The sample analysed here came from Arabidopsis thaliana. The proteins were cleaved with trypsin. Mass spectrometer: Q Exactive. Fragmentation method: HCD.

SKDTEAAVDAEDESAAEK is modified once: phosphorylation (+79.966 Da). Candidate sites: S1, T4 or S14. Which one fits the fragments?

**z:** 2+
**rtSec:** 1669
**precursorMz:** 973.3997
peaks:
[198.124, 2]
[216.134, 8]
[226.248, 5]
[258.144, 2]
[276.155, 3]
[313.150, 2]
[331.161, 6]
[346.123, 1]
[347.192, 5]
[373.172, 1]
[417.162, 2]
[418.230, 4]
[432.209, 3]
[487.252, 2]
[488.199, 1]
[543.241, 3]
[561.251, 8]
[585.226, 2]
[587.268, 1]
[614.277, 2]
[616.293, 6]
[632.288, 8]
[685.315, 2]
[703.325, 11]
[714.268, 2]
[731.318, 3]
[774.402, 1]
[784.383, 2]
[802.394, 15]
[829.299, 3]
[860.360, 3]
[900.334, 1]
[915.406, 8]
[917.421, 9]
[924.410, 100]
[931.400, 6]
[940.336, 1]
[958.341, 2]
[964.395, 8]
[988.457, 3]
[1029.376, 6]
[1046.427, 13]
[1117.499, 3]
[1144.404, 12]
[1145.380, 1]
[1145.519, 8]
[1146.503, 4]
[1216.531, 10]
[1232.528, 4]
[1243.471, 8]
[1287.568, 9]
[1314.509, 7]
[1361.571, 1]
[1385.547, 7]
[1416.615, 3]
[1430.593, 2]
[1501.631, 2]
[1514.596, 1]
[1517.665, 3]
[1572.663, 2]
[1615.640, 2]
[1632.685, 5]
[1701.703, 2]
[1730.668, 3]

The site turns out to be S14: SKDTEAAVDAEDES[+79.9663]AAEK. The signal assigned to b7 at 703.325, b8 at 802.394 and y10 at 1144.404 is compatible with S14 and not with T4. S14 accounts for b7 at 703.325, b8 at 802.394 and y10 at 1144.404, which S1 cannot do.

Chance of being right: 99%
Annotated peaks: 924.410 [parent-H3PO4²⁺]; 802.394 [b8]; 1046.427 [y10-H3PO4]; 1144.404 [y10]; 703.325 [b7]; 1216.531 [y12-H3PO4]; 1287.568 [y13-H3PO4]; 917.421 [b9]; 964.395 [parent-H2O²⁺]; 561.251 [b5]; 216.134 [b2]; 632.288 [b6]; 1243.471 [y11]; 1314.509 [y12]; 1385.547 [y13]; 1029.376 [y9]; 931.400 [y9-H3PO4]; 331.161 [b3]; 616.293 [y6-H3PO4]; 347.192 [y3]; 1632.685 [y16-H3PO4]; 1232.528 [b12]; 418.230 [y4]; 276.155 [y2]; 731.318 [y7-H3PO4]; 1517.665 [y15-H3PO4]; 1117.499 [b11]; 988.457 [b10]; 829.299 [y7]; 432.209 [b4]; 860.360 [y8-H3PO4]; 1730.668 [y16]; 1416.615 [y14-H3PO4]; 543.241 [b5-H2O]; 614.277 [b6-H2O]; 1615.640 [y15]; 685.315 [b7-H2O]; 258.144 [y2-H2O]; 487.252 [y5-H3PO4]; 585.226 [y5]; 784.383 [b8-H2O]; 714.268 [y6]; 958.341 [y8]; 1501.631 [b15-H3PO4]; 417.162 [int(DTEA)]; 1701.703 [b17-H3PO4]; 313.150 [b3-H2O]; 1430.593 [b14-H3PO4]; 1572.663 [b16-H3PO4]; 198.124 [b2-H2O]; 1361.571 [b13]; 373.172 [int(TEAA)]; 1514.596 [y14]; 940.336 [y8-H2O]; 346.123 [int(DTE)]; 774.402 [a8]